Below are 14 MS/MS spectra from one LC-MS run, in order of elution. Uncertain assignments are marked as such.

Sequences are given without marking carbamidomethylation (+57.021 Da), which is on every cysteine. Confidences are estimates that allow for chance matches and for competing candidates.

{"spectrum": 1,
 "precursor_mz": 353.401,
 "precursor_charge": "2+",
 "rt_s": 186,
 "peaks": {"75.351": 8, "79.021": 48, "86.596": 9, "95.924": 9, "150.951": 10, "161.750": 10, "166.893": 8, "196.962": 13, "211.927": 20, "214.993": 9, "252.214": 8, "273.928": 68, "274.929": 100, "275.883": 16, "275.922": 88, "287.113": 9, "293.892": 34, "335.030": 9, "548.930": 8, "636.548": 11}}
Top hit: no confident match

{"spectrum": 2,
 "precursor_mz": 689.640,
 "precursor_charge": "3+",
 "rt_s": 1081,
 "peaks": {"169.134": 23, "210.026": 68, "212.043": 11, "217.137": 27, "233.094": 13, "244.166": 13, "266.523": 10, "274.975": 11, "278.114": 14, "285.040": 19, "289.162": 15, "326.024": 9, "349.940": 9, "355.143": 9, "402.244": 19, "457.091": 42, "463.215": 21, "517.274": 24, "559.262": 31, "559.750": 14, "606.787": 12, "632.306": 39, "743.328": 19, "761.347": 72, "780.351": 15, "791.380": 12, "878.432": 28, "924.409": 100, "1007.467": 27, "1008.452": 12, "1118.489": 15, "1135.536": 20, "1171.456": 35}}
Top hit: unidentified

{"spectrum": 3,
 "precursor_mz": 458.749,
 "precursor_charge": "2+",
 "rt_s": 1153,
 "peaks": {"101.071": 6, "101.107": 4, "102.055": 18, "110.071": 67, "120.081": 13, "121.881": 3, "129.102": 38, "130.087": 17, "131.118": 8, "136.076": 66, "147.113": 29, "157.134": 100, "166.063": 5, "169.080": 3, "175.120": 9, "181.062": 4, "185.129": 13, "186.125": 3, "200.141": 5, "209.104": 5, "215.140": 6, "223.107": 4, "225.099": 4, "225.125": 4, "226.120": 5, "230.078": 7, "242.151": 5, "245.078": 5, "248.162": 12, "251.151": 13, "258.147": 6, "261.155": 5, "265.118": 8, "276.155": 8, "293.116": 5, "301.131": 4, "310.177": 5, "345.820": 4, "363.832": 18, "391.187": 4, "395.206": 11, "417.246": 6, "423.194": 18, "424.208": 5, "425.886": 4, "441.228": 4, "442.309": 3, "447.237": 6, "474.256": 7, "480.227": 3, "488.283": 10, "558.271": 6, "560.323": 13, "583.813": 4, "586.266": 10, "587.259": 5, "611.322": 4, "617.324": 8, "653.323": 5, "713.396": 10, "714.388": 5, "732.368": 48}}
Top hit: AIGDLHYK
P(correct): 0.90
Alternative assignments: n/a
Assignments: Imm-K 101.107, Imm-H 110.071, y1-18 129.102, y1-17 130.087, Imm-Y 136.076, y1 147.113, a2 157.134, b2 185.129, b3 242.151, internal-LH 251.151, internal-HY 301.131, y2 310.177, y3 447.237, y4 560.323, y6 732.368

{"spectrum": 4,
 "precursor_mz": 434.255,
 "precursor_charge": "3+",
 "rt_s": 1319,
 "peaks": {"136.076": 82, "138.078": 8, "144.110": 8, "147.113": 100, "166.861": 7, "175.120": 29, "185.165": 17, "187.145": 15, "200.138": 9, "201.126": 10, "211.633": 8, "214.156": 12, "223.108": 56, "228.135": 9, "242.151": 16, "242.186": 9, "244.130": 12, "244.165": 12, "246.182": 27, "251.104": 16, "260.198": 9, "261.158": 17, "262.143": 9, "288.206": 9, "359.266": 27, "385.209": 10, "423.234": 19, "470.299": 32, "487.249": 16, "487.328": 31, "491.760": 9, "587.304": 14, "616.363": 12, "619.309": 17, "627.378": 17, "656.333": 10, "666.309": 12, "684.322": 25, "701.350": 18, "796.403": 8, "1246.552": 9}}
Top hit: IKDTENIQLVK
P(correct): 0.99
Alternative assignments: n/a
Assignments: y1 147.113, b2 242.186, y4(2+) 244.165, y2 246.182, y3 359.266, y4-17 470.299, y4 487.328, b5 587.304, b6-17 684.322, b6 701.350

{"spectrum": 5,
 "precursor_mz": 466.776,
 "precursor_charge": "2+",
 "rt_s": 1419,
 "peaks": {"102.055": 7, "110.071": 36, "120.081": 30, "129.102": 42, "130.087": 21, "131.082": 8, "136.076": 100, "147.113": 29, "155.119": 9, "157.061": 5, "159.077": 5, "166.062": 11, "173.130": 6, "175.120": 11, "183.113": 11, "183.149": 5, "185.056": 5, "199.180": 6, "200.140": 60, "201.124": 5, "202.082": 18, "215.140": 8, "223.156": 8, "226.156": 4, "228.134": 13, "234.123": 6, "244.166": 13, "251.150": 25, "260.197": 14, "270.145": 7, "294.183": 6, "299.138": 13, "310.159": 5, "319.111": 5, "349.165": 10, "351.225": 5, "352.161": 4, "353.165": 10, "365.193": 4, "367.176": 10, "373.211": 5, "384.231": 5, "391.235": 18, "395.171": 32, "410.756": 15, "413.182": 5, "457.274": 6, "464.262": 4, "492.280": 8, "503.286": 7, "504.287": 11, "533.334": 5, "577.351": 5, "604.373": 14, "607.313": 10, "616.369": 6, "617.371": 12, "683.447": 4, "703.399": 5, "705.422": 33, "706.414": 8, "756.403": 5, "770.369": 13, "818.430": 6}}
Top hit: KTSIENIK
P(correct): 0.90
Alternative assignments: n/a
Assignments: Imm-E 102.055, y1-18 129.102, y1-17 130.087, y1 147.113, y2 260.197, y4 503.286, y5 616.369, y6 703.399
Probably mixed in: YYDTPFK (2+, m/z 467.22): y2 294.183, y3 391.235, y4 492.280, y5 607.313, y6 770.369

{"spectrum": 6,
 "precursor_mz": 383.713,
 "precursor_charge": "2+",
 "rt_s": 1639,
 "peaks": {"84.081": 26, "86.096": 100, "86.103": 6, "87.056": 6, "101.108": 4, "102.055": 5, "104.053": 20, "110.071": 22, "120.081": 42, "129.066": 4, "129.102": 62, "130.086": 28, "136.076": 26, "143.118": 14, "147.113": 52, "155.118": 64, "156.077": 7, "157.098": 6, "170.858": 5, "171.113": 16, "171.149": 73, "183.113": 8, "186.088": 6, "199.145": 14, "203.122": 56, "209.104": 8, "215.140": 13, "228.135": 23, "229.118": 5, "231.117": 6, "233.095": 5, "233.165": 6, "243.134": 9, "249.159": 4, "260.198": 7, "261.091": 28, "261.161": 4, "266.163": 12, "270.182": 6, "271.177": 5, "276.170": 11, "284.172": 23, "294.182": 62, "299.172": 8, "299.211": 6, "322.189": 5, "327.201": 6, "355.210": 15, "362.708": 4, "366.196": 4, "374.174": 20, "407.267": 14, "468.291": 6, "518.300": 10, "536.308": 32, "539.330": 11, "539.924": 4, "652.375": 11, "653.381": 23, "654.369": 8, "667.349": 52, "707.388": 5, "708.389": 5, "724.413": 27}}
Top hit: no confident match
Several fragments fit a peptide of similar m/z: VVAGVANALAHK (3+, m/z 383.90): y1 147.113, b2 199.145, b3 270.182, y2 284.172, b4 327.201, y3 355.210, y4 468.291, y5 539.330, y7 724.413

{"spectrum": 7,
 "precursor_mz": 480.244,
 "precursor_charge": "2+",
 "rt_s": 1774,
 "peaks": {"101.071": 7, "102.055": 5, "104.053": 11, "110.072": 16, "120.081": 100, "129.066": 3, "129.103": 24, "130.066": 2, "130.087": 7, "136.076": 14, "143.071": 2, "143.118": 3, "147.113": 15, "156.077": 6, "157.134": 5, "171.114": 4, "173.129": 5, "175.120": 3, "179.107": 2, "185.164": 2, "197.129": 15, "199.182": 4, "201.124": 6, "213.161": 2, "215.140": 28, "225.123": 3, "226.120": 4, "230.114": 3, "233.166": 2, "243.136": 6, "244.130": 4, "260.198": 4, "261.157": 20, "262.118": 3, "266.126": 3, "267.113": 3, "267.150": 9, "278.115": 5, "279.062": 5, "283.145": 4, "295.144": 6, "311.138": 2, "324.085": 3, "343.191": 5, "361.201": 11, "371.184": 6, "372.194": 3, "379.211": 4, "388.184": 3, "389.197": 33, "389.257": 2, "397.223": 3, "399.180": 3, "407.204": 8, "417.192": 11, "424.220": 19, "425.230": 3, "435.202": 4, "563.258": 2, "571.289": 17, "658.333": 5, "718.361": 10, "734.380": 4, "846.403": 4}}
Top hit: no confident match

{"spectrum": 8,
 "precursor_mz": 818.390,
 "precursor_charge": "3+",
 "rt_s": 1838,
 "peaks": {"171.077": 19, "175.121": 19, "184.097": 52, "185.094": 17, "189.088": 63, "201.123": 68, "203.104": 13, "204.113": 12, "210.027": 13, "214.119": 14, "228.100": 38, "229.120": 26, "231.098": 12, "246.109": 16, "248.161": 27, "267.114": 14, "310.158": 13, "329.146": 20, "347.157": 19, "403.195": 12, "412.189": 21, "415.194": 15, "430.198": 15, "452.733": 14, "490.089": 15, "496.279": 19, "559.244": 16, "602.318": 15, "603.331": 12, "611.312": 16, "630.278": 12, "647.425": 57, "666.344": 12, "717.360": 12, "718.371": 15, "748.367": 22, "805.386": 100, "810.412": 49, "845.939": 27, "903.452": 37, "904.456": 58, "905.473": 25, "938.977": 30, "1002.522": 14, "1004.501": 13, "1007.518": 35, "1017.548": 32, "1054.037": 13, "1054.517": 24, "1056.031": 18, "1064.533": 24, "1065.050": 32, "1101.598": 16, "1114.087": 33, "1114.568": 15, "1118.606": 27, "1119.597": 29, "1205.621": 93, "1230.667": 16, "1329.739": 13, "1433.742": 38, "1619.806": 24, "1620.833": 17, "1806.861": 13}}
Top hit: unidentified

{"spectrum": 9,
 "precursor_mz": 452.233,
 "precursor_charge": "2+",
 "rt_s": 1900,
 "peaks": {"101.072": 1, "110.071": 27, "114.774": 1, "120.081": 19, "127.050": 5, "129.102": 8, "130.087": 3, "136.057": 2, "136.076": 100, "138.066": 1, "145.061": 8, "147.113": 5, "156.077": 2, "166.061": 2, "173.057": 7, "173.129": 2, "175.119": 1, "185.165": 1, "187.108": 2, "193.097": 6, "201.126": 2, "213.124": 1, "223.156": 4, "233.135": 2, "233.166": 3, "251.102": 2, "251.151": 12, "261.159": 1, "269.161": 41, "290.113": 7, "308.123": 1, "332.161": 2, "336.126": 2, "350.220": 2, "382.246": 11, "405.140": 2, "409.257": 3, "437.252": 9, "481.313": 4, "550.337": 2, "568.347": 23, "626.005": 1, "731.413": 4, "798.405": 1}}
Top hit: unknown

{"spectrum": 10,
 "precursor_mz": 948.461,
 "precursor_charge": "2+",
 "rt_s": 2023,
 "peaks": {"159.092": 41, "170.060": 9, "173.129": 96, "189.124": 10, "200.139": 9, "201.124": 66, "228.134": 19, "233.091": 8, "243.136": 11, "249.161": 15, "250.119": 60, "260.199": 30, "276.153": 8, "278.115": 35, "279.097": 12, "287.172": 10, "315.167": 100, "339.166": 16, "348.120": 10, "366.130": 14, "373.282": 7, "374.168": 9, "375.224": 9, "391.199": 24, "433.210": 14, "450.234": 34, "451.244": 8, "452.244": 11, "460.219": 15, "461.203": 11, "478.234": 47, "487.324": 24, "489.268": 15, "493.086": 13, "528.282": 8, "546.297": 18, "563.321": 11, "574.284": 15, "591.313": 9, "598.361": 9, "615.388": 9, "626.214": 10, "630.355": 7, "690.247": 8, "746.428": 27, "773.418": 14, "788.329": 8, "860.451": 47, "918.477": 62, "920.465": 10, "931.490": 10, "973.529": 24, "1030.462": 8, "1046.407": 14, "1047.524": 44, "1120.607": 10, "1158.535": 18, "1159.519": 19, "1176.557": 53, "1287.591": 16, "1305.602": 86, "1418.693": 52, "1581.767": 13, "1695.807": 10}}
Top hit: not identified

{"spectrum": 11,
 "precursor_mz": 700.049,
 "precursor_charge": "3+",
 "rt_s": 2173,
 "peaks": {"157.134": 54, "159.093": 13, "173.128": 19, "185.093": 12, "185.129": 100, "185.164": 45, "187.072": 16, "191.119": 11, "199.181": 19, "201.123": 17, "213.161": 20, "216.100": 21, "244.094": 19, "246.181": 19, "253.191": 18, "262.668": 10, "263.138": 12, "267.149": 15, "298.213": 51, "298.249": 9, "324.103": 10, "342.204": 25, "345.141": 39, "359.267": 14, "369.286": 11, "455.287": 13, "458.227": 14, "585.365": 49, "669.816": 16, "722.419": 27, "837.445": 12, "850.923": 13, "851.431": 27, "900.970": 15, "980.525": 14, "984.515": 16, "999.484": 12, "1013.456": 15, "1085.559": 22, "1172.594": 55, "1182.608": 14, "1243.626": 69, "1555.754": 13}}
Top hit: unassigned

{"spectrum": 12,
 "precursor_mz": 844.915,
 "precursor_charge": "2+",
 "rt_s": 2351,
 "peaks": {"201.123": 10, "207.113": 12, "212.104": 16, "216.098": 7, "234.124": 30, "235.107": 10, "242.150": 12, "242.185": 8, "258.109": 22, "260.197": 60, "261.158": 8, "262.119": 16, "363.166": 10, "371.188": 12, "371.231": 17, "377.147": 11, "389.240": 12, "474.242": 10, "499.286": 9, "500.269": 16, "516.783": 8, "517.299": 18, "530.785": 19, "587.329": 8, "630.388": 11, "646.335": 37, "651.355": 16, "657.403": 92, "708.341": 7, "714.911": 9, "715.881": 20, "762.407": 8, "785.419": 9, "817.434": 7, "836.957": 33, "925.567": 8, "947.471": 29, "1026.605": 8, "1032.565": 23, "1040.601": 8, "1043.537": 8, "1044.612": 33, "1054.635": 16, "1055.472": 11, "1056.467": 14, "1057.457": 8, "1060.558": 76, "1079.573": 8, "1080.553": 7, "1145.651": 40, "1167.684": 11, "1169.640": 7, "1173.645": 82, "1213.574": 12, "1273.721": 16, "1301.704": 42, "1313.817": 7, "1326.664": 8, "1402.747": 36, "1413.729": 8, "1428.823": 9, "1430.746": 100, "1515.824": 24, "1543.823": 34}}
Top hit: no peptide assigned
Several fragments fit a peptide of similar m/z: NFDLRPGFIIQELK (2+, m/z 845.47): y2 260.197, b2 262.119, b3 377.147, y3 389.240, y4 517.299, b5 646.335, b8 947.471, y9 1044.612, b9 1060.558, b10 1173.645, b11 1301.704, y12 1428.823, b12 1430.746, b13 1543.823

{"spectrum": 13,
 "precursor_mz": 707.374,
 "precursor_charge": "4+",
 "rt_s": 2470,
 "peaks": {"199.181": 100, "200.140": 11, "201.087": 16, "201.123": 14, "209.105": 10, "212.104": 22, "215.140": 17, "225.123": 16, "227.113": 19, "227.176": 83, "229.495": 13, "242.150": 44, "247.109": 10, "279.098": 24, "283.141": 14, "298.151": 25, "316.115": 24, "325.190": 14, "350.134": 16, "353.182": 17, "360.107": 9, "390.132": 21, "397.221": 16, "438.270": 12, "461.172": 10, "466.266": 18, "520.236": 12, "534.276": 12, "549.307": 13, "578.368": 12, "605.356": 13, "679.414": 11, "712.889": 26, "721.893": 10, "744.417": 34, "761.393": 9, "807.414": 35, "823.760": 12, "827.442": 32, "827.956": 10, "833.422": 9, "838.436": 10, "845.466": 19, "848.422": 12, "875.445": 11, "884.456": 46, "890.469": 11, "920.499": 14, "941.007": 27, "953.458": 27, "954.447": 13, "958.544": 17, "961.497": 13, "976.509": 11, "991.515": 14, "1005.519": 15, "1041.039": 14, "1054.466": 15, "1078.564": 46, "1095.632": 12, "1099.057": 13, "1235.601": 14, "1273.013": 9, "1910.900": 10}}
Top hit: no reliable match

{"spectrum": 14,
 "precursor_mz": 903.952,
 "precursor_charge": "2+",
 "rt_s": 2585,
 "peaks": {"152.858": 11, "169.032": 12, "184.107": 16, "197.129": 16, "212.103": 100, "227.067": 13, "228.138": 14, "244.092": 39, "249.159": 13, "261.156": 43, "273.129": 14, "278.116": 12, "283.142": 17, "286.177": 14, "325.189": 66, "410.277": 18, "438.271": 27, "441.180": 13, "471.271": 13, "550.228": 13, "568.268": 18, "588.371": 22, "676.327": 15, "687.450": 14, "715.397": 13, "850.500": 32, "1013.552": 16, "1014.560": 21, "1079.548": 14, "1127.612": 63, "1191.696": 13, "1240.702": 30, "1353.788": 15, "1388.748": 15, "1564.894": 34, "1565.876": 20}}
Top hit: none found

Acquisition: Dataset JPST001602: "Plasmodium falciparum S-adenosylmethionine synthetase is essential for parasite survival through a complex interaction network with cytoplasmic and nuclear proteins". Sample conditions: organism: Plasmodium falciparum; strain: NF54; extract: streptavidin pull-down of biotinylated proteins; method: nanoLC-MS/MS Orbitrap Exploris 480 DDA positive mode. Peptides were generated by digestion with trypsin. Fragmentation method: HCD.